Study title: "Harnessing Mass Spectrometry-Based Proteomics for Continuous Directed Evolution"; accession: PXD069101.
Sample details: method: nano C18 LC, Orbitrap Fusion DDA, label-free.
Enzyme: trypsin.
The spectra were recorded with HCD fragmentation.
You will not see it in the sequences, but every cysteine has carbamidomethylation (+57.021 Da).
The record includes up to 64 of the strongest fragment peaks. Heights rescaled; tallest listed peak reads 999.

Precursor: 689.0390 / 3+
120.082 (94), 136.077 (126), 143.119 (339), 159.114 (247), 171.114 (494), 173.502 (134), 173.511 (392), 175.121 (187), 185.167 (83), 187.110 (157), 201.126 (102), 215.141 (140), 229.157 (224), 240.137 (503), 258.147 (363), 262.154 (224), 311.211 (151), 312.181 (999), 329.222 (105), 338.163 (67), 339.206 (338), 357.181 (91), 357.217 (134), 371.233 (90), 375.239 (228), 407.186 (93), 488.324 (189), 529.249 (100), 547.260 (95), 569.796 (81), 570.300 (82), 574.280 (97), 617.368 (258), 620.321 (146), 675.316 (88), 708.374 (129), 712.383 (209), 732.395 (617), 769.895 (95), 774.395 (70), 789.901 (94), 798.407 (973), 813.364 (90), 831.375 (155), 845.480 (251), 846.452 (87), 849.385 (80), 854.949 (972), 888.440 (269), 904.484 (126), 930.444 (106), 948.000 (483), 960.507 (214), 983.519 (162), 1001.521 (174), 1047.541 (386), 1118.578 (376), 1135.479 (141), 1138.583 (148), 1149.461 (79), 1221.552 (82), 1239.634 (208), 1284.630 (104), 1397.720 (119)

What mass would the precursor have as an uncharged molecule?
From (m/z − 1.00728) × 3 we get 2064.095 Da.

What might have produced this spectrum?
1. VASVIGDAITHINTVFDHR, 99%

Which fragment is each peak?
y(2) 312.181, y(14)^2+ 798.407, y(15)^2+ 854.949, b(3)-18 240.137, b(2) 171.114, y(17)^2+ 948.000, b(3) 258.147, a(2) 143.119, b(4)-18 339.206, y(7) 888.440, internal-SV-28 159.114, y(12)^2+ 712.383, y(10) 1239.634, y(1) 175.121, y(8) 1001.521, y(18)^2+ 983.519, internal-SV 187.110, y(9) 1138.583, y(10)^2+ 620.321, internal-IT 215.141, b(4) 357.217, y(16)^2+ 904.484, a(4) 329.222, internal-TV 201.126, y(4) 574.280, y(13)^2+ 769.895, Imm-F 120.082, y(14)-17^2+ 789.901, internal-IGDA 357.181, internal-ASVI 371.233, y(9)^2+ isotope 570.300, y(9)^2+ 569.796, y(6) 774.395